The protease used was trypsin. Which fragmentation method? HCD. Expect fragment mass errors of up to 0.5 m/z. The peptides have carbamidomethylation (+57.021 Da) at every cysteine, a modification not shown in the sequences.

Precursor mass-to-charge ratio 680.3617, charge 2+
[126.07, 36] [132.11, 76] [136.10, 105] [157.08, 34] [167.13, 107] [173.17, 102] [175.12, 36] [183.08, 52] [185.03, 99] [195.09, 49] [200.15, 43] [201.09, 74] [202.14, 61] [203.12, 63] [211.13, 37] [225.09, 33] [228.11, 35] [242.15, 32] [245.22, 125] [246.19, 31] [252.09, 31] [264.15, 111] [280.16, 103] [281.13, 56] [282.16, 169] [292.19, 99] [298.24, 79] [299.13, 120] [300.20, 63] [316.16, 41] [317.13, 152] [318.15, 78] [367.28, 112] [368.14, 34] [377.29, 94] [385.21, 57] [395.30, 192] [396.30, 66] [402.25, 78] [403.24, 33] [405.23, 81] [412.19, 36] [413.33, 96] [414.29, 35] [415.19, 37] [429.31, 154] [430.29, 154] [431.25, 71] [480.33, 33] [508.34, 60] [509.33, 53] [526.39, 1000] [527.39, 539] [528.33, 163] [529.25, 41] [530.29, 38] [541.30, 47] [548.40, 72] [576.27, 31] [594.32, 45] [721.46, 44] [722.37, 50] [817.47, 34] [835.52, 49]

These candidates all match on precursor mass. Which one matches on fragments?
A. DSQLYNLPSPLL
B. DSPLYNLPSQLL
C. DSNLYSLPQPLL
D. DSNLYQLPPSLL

The answer is D.

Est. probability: 0.99
What each peak is:
y5: 526.39
y4: 429.31
b3: 317.13
y2: 245.22
b3-H2O: 299.13
Imm-Y: 136.10
b2-H2O: 185.03
b4-NH3: 413.33
a4: 402.25
y1: 132.11
b2: 203.12
y5-H2O: 508.34
b6: 721.46
a2: 175.12
b4-H2O: 412.19
b4-NH3 M+1: 414.29
b7-NH3: 817.47
b5-NH3: 576.27